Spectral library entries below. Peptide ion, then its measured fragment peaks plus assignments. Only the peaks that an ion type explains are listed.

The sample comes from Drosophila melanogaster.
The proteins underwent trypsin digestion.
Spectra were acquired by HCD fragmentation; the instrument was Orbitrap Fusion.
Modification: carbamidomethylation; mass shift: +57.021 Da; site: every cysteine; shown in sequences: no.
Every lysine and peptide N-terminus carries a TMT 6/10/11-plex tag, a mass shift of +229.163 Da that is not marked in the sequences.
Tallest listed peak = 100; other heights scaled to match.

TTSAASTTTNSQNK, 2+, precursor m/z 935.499
230.169 = 100 = tag ion, 376.276 = 43 = y1, 590.334 = 28 = b4, 926.987 = 26 = parent-NH3(2+), 519.296 = 26 = b3
331.217 = 25 = b1, 661.370 = 23 = b5, 490.319 = 21 = y2, 748.403 = 17 = b6, 819.455 = 15 = y5
1209.615 = 14 = y9, 926.494 = 14 = parent-H2O(2+), 562.341 = 13 = a4
Posterior probability: 99%

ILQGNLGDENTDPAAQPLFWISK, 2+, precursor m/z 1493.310
230.170 = 100 = tag ion, 463.307 = 75 = y2, 1119.678 = 67 = y7, 343.253 = 57 = b1, 762.471 = 49 = y4
456.338 = 44 = b2, 755.462 = 44 = b5, 1040.594 = 44 = b8, 1499.753 = 43 = b12, 584.397 = 38 = b3
909.540 = 36 = y5, 376.276 = 35 = y1, 576.391 = 28 = y3, 120.081 = 28 = immonium F, 1486.860 = 27 = y11
315.260 = 22 = a1, 211.144 = 22 = PL internal, 641.419 = 22 = b4, 1482.731 = 21 = b12-NH3, 868.544 = 21 = b6
358.212 = 20 = PLF internal, 368.193 = 19 = PAAQ internal, 727.466 = 16 = a5, 240.134 = 13 = PAA internal, 840.553 = 13 = a6
284.124 = 11 = DPA internal, 925.566 = 11 = b7, 544.293 = 11 = PLFW internal, 334.155 = 10 = FW internal, 1384.724 = 10 = b11
1283.669 = 10 = b10, 169.097 = 9 = PA internal, 1230.708 = 9 = y8-NH3
Posterior probability: 99%

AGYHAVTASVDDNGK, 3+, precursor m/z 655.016
329.679 = 100 = b4(2+), 365.197 = 57 = b5(2+), 521.292 = 52 = b3, 110.071 = 50 = immonium H, 456.250 = 26 = b7-H2O(2+)
658.351 = 17 = b4, 230.169 = 17 = tag ion, 777.393 = 16 = y5, 547.339 = 15 = y3, 433.297 = 13 = y2
493.296 = 11 = a3, 662.366 = 11 = y4, 729.387 = 11 = b5, 414.731 = 10 = b6(2+), 963.493 = 9 = y7
376.275 = 7 = y1, 465.256 = 6 = b7(2+), 876.461 = 6 = y6, 1034.530 = 6 = y8, 358.228 = 6 = b2
1135.580 = 5 = y9, 535.284 = 5 = b9-H2O(2+), 159.113 = 4 = SV-CO internal, 630.355 = 4 = a4, 500.775 = 4 = b8(2+)
828.457 = 3 = b6, 272.160 = 2 = AVT internal, 530.313 = 2 = y3-NH3, 760.367 = 2 = y5-NH3, 491.769 = 2 = b8-H2O(2+)
254.150 = 2 = AVT-H2O internal, 187.107 = 2 = SV internal, 701.394 = 2 = a5, 301.207 = 2 = b1, 173.092 = 2 = TA internal
645.341 = 2 = y4-NH3, 260.124 = 2 = TAS internal, 143.118 = 1 = AV-CO internal, 136.076 = 1 = immonium Y, 242.113 = 1 = TAS-H2O internal
171.112 = 1 = AV internal, 946.466 = 1 = y7-NH3, 1117.565 = 1 = y9-H2O
Posterior probability: 99%

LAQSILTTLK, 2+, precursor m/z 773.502
230.169 = 100 = tag ion, 343.254 = 47 = b1, 629.381 = 39 = b4, 376.275 = 38 = y1, 691.454 = 34 = y4
742.464 = 27 = b5, 542.349 = 27 = b3, 804.537 = 23 = y5, 855.547 = 23 = b6, 315.259 = 23 = a1
414.291 = 22 = b2, 1203.752 = 20 = y9, 590.407 = 18 = y3, 489.359 = 15 = y2, 956.598 = 13 = b7
917.623 = 12 = y6, 1004.656 = 11 = y7, 724.455 = 10 = b5-H2O, 714.475 = 9 = a5, 938.588 = 9 = b7-H2O
386.296 = 8 = a2, 1039.633 = 8 = b8-H2O, 1057.644 = 7 = b8, 1132.717 = 7 = y8, 611.371 = 7 = b4-H2O
601.385 = 6 = a4, 764.989 = 5 = parent-NH3(2+), 514.353 = 5 = a3
Posterior probability: 99%